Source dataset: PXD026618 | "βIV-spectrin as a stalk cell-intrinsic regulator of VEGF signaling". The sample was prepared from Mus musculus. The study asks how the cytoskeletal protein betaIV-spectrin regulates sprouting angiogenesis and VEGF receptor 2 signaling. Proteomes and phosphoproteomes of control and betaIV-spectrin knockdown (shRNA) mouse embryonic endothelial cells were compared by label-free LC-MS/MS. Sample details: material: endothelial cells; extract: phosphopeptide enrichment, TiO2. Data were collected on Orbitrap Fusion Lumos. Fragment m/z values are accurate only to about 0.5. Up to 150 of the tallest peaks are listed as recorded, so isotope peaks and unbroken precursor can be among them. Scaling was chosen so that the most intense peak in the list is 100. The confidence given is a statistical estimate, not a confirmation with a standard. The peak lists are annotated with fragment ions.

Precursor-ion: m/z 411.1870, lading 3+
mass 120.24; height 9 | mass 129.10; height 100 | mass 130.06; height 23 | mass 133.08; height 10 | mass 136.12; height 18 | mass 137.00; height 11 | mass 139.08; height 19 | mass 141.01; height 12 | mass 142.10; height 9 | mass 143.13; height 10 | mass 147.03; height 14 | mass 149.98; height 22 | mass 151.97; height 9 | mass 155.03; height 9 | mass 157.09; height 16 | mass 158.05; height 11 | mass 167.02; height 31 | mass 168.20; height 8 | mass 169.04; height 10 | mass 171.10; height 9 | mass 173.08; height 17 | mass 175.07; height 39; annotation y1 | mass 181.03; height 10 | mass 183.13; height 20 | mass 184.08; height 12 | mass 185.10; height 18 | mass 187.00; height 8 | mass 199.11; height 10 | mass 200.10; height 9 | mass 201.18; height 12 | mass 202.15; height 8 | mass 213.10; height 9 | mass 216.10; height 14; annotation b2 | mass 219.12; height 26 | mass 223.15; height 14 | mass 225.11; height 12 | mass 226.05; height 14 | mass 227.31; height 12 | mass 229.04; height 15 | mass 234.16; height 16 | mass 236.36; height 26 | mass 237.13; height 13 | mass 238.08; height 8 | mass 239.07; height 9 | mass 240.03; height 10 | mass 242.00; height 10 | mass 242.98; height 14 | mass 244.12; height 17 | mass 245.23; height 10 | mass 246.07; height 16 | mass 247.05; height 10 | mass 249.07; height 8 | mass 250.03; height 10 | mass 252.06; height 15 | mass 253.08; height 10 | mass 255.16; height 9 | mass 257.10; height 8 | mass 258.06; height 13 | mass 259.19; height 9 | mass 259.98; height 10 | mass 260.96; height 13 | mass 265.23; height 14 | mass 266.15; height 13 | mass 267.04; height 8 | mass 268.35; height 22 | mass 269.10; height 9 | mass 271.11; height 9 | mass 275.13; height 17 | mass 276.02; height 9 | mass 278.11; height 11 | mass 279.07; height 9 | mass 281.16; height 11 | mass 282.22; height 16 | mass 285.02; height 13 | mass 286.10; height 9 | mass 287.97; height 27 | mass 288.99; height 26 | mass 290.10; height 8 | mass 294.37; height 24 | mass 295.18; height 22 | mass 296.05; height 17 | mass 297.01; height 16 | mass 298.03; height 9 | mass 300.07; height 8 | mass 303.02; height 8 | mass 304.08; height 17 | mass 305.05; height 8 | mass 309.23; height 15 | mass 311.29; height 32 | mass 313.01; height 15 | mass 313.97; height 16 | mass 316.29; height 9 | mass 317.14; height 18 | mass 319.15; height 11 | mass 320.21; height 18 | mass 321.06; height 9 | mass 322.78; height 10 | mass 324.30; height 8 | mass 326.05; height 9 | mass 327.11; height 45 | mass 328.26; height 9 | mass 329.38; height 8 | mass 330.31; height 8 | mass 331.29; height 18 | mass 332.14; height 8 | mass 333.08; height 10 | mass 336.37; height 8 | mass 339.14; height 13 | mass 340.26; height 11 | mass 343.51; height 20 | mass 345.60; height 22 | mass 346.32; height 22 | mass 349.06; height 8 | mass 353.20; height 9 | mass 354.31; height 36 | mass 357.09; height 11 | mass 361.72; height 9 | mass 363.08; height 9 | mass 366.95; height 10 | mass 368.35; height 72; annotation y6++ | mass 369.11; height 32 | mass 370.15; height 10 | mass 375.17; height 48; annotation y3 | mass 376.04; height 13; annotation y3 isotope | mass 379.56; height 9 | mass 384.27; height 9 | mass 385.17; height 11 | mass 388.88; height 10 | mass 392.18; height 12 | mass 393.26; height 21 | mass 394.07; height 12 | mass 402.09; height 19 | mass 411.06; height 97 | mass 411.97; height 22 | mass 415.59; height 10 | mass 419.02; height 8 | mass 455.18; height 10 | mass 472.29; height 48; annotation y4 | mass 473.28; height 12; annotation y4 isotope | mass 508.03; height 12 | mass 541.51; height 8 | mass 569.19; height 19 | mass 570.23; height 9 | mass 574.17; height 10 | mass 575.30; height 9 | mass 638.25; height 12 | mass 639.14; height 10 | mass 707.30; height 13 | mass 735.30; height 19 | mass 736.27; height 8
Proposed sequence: SKLS[+79.9663]PS[+79.9663]PSLR
Certainty: strong
Competing matches: none
Calculated mass: 1230.5411 Da; Cleavages seen: 5 of 9; From protein: Zinc finger CCCH domain-containing protein 13 (Zc3h13, E9Q784)